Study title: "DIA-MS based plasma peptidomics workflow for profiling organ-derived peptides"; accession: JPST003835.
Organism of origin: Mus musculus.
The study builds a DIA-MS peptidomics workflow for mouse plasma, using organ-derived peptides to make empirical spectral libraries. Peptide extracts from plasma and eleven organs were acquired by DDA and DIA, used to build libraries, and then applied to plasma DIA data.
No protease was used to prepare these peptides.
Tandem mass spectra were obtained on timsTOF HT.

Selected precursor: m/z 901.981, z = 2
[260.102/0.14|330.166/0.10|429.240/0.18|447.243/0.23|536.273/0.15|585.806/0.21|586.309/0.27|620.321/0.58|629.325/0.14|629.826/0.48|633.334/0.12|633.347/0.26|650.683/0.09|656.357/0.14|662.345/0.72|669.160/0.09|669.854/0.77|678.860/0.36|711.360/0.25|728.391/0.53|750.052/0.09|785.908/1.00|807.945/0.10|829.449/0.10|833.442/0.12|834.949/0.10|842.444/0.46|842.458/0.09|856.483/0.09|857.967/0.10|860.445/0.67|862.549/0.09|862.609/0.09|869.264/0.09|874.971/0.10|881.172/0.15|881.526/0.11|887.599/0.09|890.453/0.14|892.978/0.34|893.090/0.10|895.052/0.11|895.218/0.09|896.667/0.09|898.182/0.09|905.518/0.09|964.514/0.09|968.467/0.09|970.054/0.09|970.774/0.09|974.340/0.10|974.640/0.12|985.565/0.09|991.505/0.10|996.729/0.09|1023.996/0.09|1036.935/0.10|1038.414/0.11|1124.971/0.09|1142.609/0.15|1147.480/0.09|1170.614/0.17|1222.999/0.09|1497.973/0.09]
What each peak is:
m/z 447.243: y4
m/z 633.347: y6
m/z 807.945: y15++
m/z 260.102: b3
m/z 662.345: b6
m/z 860.445: b8
m/z 536.273: b10++
m/z 1170.614: b11
m/z 585.806: b11++
m/z 629.325: b12++
m/z 678.860: b13++
m/z 728.391: b14++
m/z 785.908: b15++
m/z 842.444: b16++
m/z 330.166: y3-H2O
m/z 429.240: y4-H2O
m/z 620.321: b12-H2O++
m/z 669.854: b13-H2O++
m/z 833.442: b16-H2O++
m/z 1142.609: a11
m/z 892.978: parent-H2O++
m/z 586.309: b11++ isotope
Best candidate: GMAFRVPTPNVSVVDLT
Est. probability: 99%
Mods: none | Formula: C80H131N21O24S | Theoretical neutral mass: 1801.9397 Da | Share of listed intensity explained: 62% | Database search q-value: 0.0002 | Residues whose order the peaks leave open: G1-M2, F4-V6, P7-T8, P9-N10